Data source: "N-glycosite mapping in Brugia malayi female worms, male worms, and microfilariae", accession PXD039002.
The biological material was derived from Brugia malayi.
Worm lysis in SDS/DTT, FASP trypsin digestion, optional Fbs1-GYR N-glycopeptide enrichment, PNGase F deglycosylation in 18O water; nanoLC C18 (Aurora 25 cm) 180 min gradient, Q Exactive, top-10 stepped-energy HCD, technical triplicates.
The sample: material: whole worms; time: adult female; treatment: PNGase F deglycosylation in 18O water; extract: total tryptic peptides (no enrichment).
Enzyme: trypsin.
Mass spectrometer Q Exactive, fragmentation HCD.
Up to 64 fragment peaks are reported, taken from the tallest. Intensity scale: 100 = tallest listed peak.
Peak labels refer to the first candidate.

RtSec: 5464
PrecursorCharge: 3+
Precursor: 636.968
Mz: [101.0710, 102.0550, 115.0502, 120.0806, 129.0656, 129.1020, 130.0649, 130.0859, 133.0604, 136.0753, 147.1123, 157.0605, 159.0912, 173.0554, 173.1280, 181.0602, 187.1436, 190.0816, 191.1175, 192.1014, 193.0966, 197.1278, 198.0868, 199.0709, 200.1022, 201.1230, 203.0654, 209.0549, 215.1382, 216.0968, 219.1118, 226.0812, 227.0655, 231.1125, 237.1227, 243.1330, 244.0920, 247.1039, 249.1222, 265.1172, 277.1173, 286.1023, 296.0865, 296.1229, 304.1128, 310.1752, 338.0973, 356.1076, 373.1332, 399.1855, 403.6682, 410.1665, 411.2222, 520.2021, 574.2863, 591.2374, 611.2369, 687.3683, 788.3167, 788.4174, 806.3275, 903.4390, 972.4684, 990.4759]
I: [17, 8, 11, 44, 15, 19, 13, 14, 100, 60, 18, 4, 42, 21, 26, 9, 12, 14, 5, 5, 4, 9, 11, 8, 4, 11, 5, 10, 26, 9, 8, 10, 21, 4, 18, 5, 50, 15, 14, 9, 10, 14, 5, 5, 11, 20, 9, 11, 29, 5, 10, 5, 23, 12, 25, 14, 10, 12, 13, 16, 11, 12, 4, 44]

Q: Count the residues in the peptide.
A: Peptide length = 16 residues.

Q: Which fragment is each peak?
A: 101.0710 Q immonium, 102.0550 E immonium, 120.0806 F immonium, 129.1020 y1-H2O, 130.0859 y1-NH3, 136.0753 Y immonium, 147.1123 y1, 173.1280 SL-CO internal, 187.1436 TI-CO internal, 191.1175 FA-CO internal, 197.1278 TI-H2O internal, 200.1022 AQ internal, 201.1230 SL internal, 203.0654 SD internal, 215.1382 TI internal, 216.0968 a2, 219.1118 FA internal, 226.0812 b2-H2O, 227.0655 b2-NH3, 237.1227 YT-CO internal, 244.0920 b2, 249.1222 EF-CO internal, 265.1172 YT internal, 277.1173 EF internal, 286.1023 SDT-H2O internal, 304.1128 SDT internal, 310.1752 y2, 356.1076 b3-NH3, 373.1332 b3, 411.2222 y3, 520.2021 b4, 574.2863 y4, 591.2374 b5, 687.3683 y5, 788.3167 b7-H2O, 788.4174 y6, 806.3275 b7, 903.4390 y7, 972.4684 y8-H2O, 990.4759 y8

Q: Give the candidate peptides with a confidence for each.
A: DQEFAQSLSDTIYTYK (confidence 99%)